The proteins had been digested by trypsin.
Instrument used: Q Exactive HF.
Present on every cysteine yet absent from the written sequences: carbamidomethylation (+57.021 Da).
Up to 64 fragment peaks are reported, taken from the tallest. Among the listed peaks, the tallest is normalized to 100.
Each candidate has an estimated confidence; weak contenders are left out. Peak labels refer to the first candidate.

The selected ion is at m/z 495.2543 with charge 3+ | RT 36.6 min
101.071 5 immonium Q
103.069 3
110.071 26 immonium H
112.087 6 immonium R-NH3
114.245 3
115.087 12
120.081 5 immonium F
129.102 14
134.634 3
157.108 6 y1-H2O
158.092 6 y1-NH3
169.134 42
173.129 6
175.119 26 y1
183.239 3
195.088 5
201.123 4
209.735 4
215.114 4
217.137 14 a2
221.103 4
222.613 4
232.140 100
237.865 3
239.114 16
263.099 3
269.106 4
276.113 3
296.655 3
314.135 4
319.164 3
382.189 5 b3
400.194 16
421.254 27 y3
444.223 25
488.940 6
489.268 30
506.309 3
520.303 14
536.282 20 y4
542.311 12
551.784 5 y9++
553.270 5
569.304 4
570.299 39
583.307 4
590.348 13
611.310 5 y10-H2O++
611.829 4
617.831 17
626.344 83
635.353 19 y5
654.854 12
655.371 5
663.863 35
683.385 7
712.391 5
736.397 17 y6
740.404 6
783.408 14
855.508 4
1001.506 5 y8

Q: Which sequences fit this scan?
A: LMHTHQTVDFVR
Chance of being right: 99%

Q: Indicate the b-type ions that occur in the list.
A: b3.

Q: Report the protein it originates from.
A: Inositol oxygenase (MIOX, Q9UGB7), residues 46 to 57.

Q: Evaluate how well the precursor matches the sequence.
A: The m/z calculates to 495.2540, so the error is +0.6 ppm.

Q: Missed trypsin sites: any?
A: Missed cleavages: none.